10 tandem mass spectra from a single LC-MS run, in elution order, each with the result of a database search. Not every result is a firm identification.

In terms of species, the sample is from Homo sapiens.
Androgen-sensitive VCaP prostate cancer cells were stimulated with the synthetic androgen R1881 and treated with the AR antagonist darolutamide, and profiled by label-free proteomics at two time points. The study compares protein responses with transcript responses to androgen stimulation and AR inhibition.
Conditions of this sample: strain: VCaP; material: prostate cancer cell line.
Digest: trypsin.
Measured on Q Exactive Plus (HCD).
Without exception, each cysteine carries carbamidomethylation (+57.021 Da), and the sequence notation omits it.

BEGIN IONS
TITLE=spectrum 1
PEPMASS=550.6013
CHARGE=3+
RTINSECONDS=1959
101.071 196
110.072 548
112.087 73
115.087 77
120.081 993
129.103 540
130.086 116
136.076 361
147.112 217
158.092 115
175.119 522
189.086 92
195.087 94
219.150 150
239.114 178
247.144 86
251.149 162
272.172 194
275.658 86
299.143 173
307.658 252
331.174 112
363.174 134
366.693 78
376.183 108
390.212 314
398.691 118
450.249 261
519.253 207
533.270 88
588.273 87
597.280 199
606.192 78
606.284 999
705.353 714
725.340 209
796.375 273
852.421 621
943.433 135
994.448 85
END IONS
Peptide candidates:
#1 LHAQM(ox)QAFVSESQR via the M+2 peak, probability 99%
Molecular formula: C69H110N22O23S
Residues the ladder does not order: L1-H2, A3-Q4, S12-Q13
Assignments: 175.119: y(1), 390.212: y(3), 519.253: y(4), 606.284: y(5), 705.353: y(6), 852.421: y(7), 251.149: b(2), 450.249: b(4), 597.280: b(5), 299.143: b(5)++, 725.340: b(6), 363.174: b(6)++, 796.375: b(7), 398.691: b(7)++, 158.092: y(1)-NH3, 588.273: y(5)-H2O, 219.150: int. FV-CO, 247.144: int. FV, 101.071: immonium Q, 110.072: immonium H, 112.087: immonium R-NH3, 120.081: immonium F

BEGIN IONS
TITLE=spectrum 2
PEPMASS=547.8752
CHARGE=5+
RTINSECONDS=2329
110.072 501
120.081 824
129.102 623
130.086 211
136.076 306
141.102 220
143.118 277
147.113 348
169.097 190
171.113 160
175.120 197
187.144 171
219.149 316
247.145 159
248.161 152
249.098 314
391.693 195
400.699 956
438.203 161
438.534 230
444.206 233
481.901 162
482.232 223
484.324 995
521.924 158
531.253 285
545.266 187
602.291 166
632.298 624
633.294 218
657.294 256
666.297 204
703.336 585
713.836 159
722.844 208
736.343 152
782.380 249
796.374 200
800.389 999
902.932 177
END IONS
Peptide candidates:
#1 QHQGAEHPQPHTLFVGGLPASSHSSK via the M+1 peak, probability 60%
Assignments: 147.113: y(1), 545.266: y(5), 632.298: y(6), 703.336: y(7), 800.389: y(8), 400.699: y(8)++, 129.102: y(1)-H2O, 130.086: y(1)-NH3, 782.380: y(8)-H2O, 391.693: y(8)-H2O++, 249.098: b(2)-NH3, 666.297: b(12)-NH3++, 722.844: b(13)-NH3++, 796.374: b(14)-NH3++, 902.932: b(17)-NH3++, 141.102: int. PA-CO, 143.118: int. GL-CO, 169.097: int. PA, 171.113: int. GL, 219.149: int. FV-CO, 247.145: int. FV, 110.072: immonium H, 120.081: immonium F

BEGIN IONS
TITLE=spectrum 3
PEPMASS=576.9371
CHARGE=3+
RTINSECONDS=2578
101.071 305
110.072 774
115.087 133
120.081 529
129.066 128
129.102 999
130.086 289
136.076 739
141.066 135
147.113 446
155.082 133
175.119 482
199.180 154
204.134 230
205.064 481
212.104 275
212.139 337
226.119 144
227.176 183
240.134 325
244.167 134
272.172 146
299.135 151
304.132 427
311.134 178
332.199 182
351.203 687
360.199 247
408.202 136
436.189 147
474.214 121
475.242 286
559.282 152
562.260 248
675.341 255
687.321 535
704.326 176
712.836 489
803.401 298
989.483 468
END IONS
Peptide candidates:
#1 M(ox)GVPNSHWQLSDANR via the M+1 peak, probability 99%
Molecular formula: C72H110N24O24S
Residues the ladder does not order: M1-G2, P4-H7, S11-D12, A13-N14
Assignments: 175.119: y(1), 360.199: y(3), 562.260: y(5), 675.341: y(6), 803.401: y(7), 989.483: y(8), 712.836: y(12)++, 205.064: b(2), 304.132: b(3), 704.326: y(12)-NH3++, 141.066: b(2)-CH4SO, 240.134: b(3)-CH4SO, 299.135: int. PNS, 101.071: immonium Q, 110.072: immonium H

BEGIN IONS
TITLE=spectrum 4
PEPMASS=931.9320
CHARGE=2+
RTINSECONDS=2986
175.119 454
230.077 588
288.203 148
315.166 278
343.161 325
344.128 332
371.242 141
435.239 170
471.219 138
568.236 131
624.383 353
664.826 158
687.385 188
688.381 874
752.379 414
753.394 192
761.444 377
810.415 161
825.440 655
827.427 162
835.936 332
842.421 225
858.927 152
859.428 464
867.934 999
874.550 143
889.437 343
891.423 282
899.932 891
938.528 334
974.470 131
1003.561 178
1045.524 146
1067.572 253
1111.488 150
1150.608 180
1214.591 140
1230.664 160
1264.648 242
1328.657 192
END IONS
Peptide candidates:
#1 DGGLQNM(ox)ELHGM(diox)IMLR, probability 20%
#2 DGGLQNM(ox)ELHGMIM(diox)LR, probability 15%
Assignments for the first candidate: 175.119: y(1), 288.203: y(2), 752.379: y(6), 889.437: y(7), 230.077: b(3), 343.161: b(4), 471.219: b(5), 1111.488: b(10), 568.236: b(6)-NH3, 315.166: a(4), 899.932: precursor-CH4SO++

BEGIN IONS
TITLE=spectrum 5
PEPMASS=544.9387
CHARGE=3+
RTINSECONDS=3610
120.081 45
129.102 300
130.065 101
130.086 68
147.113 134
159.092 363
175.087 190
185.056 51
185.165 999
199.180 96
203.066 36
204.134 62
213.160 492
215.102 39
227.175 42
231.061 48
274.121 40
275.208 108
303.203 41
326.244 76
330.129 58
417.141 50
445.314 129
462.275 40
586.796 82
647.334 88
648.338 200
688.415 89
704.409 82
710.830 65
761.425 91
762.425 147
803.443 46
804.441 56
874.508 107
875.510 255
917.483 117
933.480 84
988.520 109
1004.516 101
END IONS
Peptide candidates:
#1 IVDDW(ox)ANDGWGLKK, probability 65%
Assignments: 147.113: y(1), 275.208: y(2), 445.314: y(4), 688.415: y(6), 803.443: y(7), 917.483: y(8), 988.520: y(9), 710.830: y(12)++, 213.160: b(2), 129.102: y(1)-H2O, 130.086: y(1)-NH3, 586.796: y(10)-H2O++, 185.165: a(2), 203.066: int. DD-CO, 215.102: int. VD, 231.061: int. DD, 274.121: int. W(ox)A, 330.129: int. VDD, 159.092: immonium W

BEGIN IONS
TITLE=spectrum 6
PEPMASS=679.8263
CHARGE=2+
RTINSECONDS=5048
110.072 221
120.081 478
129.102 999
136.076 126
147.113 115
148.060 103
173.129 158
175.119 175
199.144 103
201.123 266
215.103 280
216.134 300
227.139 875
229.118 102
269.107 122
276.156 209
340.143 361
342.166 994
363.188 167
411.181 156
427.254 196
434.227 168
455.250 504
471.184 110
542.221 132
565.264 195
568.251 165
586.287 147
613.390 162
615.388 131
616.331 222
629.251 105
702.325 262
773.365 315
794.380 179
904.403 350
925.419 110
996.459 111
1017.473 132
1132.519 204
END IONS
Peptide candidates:
#1 (fo)-VVDLMAHMASKE, probability 90%
Molecular formula: C57H95N15O19S2
Error: +0.8 ppm
Residues the ladder does not order: V1-V2
Assignments: 148.060: y(1), 276.156: y(2), 363.188: y(3), 434.227: y(4), 565.264: y(5), 702.325: y(6), 773.365: y(7), 904.403: y(8), 1017.473: y(9), 1132.519: y(10), 227.139: b(2), 342.166: b(3), 455.250: b(4), 586.287: b(5), 794.380: b(7), 925.419: b(8), 996.459: b(9), 199.144: a(2), 427.254: a(4), 201.123: int. DL-CO, 215.103: int. VD, 216.134: int. SK, 229.118: int. DL, 269.107: int. HM, 340.143: int. MAH, 411.181: int. AHMA, 471.184: int. MAHM, 110.072: immonium H

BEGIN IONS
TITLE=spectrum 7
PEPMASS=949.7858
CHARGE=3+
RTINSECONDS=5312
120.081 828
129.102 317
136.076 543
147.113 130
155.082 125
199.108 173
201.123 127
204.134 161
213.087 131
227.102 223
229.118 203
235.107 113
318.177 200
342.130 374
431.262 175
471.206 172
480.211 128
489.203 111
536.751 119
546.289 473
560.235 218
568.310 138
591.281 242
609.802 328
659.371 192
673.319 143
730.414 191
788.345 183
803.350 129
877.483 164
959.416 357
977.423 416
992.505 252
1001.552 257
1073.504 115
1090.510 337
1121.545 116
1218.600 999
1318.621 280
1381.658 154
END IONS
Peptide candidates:
#1 KLM(ox)SDPDSSIIDFYPEDFAIDLNGK via the M+1 peak, probability 99%
Molecular formula: C127H192N28O44S
Residues the ladder does not order: K1-D5, P6-S9, I11-D12
Assignments: 147.113: y(1), 204.134: y(2), 318.177: y(3), 431.262: y(4), 546.289: y(5), 659.371: y(6), 730.414: y(7), 877.483: y(8), 992.505: y(9), 1121.545: y(10), 1218.600: y(11), 609.802: y(11)++, 1381.658: y(12), 591.281: b(5), 977.423: b(9), 1090.510: b(10), 1318.621: b(12), 129.102: y(1)-H2O, 959.416: b(9)-H2O, 480.211: b(9)-H2O++, 536.751: b(10)-H2O++, 199.108: int. PE-CO, 201.123: int. SI, 213.087: int. DP, 227.102: int. PE, 229.118: int. ID, 342.130: int. PED, 560.235: int. PEDFA, 673.319: int. PEDFAI, 120.081: immonium F, 136.076: immonium Y

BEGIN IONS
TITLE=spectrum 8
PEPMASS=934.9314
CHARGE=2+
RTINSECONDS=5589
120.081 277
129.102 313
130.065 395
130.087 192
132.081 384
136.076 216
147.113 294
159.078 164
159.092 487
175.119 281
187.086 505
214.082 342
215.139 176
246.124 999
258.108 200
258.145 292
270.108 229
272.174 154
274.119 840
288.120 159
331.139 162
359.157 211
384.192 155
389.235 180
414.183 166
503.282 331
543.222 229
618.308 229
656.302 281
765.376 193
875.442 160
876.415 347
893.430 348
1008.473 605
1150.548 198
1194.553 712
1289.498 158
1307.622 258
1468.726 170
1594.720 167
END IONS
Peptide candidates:
#1 SWGTELWDQFDNLEK via the M+1 peak, probability 99%
Molecular formula: C85H118N20O28
Residues the ladder does not order: S1-W2, T4-E5, L13-E14
Assignments: 147.113: y(1), 389.235: y(3), 503.282: y(4), 618.308: y(5), 765.376: y(6), 893.430: y(7), 1008.473: y(8), 1194.553: y(9), 1307.622: y(10), 1594.720: y(13), 274.119: b(2), 331.139: b(3), 129.102: y(1)-H2O, 130.087: y(1)-NH3, 258.145: y(2)-H2O, 875.442: y(7)-H2O, 876.415: y(7)-NH3, 414.183: b(4)-H2O, 543.222: b(5)-H2O, 656.302: b(6)-H2O, 246.124: a(2), 159.078: int. GT, 270.108: int. GTE-H2O, 288.120: int. GTE, 120.081: immonium F, 159.092: immonium W

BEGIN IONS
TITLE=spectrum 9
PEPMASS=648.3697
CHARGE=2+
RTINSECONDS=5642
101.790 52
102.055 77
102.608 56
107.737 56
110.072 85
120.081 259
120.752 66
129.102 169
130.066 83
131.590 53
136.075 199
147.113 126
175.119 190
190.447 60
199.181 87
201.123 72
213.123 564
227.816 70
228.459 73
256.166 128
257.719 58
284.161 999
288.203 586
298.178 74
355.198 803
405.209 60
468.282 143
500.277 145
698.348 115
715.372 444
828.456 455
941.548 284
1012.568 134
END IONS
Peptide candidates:
#1 (fo)-IAAAILNTPDLR, probability 90%
Molecular formula: C57H98N16O18
Error: +0.3 ppm
Residues the ladder does not order: I1-A2, N7-T8, P9-D10
Assignments: 175.119: y(1), 288.203: y(2), 500.277: y(4), 715.372: y(6), 828.456: y(7), 941.548: y(8), 213.123: b(2), 284.161: b(3), 355.198: b(4), 468.282: b(5), 698.348: y(6)-NH3, 256.166: a(3)

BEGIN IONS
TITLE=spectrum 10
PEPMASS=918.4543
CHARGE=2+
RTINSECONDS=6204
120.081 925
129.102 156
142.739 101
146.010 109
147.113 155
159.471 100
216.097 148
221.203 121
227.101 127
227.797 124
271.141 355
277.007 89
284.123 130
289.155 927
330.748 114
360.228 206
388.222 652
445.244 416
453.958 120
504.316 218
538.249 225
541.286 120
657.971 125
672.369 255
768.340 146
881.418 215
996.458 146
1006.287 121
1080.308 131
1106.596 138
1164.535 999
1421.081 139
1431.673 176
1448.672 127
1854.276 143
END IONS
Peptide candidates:
#1 (fo)-LFVGNLPADITEDEFK, probability 90%
Molecular formula: C84H126N18O28
Error: -2.6 ppm
Residues the ladder does not order: L1-F2, N5-L6, P7-A8, T11-E12, D13-F15
Assignments: 147.113: y(1), 538.249: y(4), 768.340: y(6), 881.418: y(7), 996.458: y(8), 1164.535: y(10), 1448.672: y(13), 289.155: b(2), 388.222: b(3), 445.244: b(4), 672.369: b(6), 129.102: y(1)-H2O, 1431.673: y(13)-NH3, 271.141: b(2)-H2O, 360.228: a(3), 284.123: int. PAD, 120.081: immonium F